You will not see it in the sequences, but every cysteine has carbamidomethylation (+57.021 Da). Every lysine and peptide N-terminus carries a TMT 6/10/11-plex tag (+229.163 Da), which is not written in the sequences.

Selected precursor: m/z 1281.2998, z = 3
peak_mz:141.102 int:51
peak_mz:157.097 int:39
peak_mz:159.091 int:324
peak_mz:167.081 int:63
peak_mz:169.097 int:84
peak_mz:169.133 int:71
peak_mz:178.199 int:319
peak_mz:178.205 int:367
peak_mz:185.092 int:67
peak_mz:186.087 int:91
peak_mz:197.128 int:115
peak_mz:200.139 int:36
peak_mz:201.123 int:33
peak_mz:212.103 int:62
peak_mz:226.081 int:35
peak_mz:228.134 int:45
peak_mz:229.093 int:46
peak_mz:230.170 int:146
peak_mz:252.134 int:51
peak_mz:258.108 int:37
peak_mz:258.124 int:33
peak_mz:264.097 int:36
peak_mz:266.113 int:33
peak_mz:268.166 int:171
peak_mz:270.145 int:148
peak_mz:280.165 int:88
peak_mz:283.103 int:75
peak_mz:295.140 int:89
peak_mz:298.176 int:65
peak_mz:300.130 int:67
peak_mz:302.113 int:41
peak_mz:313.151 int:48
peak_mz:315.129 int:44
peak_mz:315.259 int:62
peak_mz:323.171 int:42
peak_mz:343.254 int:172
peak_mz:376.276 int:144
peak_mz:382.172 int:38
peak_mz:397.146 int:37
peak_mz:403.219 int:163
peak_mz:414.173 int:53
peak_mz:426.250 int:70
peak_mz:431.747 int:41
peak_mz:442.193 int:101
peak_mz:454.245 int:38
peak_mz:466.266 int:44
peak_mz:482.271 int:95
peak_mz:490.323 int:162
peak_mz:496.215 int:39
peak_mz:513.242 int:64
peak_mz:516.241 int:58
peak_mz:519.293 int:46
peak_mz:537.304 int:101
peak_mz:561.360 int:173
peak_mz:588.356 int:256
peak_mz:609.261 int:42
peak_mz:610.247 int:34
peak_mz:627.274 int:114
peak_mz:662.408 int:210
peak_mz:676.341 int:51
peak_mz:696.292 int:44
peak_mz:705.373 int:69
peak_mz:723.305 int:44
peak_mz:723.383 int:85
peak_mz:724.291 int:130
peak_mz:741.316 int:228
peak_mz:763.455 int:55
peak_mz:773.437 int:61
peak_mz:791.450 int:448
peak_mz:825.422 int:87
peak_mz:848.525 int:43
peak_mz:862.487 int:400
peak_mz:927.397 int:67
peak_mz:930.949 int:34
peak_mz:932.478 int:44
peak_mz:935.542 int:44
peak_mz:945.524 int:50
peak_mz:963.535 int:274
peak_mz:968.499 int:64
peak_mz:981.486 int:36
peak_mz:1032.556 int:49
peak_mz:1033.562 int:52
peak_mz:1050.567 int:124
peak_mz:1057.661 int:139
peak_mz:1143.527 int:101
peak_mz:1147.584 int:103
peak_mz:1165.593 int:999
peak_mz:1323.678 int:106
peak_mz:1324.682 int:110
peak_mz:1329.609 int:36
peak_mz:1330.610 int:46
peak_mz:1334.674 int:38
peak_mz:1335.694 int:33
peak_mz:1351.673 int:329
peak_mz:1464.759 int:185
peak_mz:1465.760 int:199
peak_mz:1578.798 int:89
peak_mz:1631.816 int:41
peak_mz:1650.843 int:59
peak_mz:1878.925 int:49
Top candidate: LFATEATSDWLNANNVPATPVAWPSQEGQNPSLS (90%)
Calculated monoisotopic mass: 3840.8798 Da | Share of listed intensity explained: 70% | Bond coverage: 15 of 33 | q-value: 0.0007 | Source protein: Carbamoyl-phosphate synthase [ammonia], mitochondrial (Cps1, Q8C196) | Location: 1388-1421 | Species: Mus musculus | Precursor neutral mass: 3840.878 Da | Specificity: one end was not made by the enzyme
Assignments: 141.102 int PA-CO | 157.097 int PS-CO | 159.091 immonium W | 167.081 int PS-H2O | 169.097 int PA | 169.133 int VP-CO | 185.092 int PS | 186.087 int NA | 197.128 int VP | 200.139 int LN-CO | 201.123 y2-H2O | 212.103 int NP | 228.134 int LN | 229.093 int NN | 230.170 tag ion | 252.134 int PAT-H2O | 258.108 int QE | 258.124 int AW | 268.166 int VPA | 270.145 int PAT | 280.165 int TPV-H2O | 295.140 int PSQ-H2O | 298.176 int TPV | 300.130 int NAN | 302.113 int DW | 313.151 int PSQ | 315.129 int QEG | 315.259 a1 | 343.254 b1 | 403.219 y4 | 414.173 int NANN | 442.193 int PSQE | 454.245 int PVAW | 466.266 int PATPV | 490.323 b2 | 537.304 int PATPVA | 561.360 b3 | 627.274 int PSQEGQ | 662.408 b4 | 763.455 a5 | 773.437 b5-H2O | 791.450 b5 | 862.487 b6 | 935.542 a7 | 945.524 b7-H2O | 963.535 b7 | 1032.556 b8-H2O | 1033.562 b8-H2O isotope | 1050.567 b8 | 1143.527 y11 | 1147.584 b9-H2O | 1165.593 b9 | 1323.678 a10 | 1324.682 a10 isotope | 1329.609 y12 | 1330.610 y12 isotope | 1351.673 b10 | 1464.759 b11 | 1465.760 b11 isotope | 1578.798 b12 | 1631.816 b13-H2O

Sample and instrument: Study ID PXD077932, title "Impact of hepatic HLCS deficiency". Sample species: Mus musculus. Liver lysed in 8 M urea/TEAB, digested with LysC and trypsin, TMT 10-plex labelled, basic pH reverse-phase fractionation into 24 fractions, each run 2 h on Easy nLC 1200 with Orbitrap Fusion Lumos, HCD MS2. Recorded for this sample: run type: fraction series; material: liver; genotype: Hlcs floxed; time: 24 h fasted; tmt mix: eGFP-injected control and iCre-injected Hlcs liver knockout; fraction: 8. The protein sample was treated with trypsin for digestion. Which instrument and fragmentation? Orbitrap Fusion Lumos and HCD.